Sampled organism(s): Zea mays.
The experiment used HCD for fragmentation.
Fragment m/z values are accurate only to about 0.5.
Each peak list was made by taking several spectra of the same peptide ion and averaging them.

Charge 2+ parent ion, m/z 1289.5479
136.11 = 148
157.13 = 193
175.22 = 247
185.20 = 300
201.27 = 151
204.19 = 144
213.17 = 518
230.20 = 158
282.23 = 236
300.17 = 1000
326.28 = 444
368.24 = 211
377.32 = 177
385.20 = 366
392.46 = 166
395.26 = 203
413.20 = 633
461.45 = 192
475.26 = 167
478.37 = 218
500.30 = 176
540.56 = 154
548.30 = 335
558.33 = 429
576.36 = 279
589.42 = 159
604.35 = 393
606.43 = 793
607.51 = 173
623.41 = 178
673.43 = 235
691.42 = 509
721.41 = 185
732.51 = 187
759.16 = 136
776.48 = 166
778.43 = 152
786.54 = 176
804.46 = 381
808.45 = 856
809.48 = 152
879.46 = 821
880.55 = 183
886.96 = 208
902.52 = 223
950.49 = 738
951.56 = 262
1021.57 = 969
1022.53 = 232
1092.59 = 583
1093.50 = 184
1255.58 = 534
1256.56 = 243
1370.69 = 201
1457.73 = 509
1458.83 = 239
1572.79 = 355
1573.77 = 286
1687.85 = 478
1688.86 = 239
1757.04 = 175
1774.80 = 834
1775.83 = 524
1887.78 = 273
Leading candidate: SPDLYDLSDDSDYAAAASDQTAMR (confidence 99%)
PTMs: none
Molecular formula: C106H160N28O45S
Explained intensity: 77%
Bonds covered: 21 of 23
Order taken from the database: S1-P2, A22-M23
Ion assignments:
136.11 → Imm-Y
157.13 → a2 or y1-H2O
175.22 → y1
185.20 → b2
282.23 → b3-H2O
300.17 → b3
377.32 → y3
395.26 → b4-H2O
413.20 → b4
478.37 → y4
558.33 → b5-H2O
576.36 → b5
589.42 → y5-NH3
606.43 → y5
607.51 → y5 M+1
673.43 → b6-H2O
691.42 → b6
721.41 → y6
776.48 → a7
786.54 → b7-H2O
804.46 → b7
808.45 → y7
809.48 → y7 M+1
879.46 → y8
880.55 → y8 M+1
950.49 → y9
951.56 → y9 M+1
1021.57 → y10
1022.53 → y10 M+1
1092.59 → y11
1255.58 → y12
1256.56 → y12 M+1
1370.69 → y13
1457.73 → y14
1458.83 → y14 M+1
1572.79 → y15
1573.77 → y15 M+1
1687.85 → y16
1688.86 → y16 M+1
1774.80 → y17
1775.83 → y17 M+1
1887.78 → y18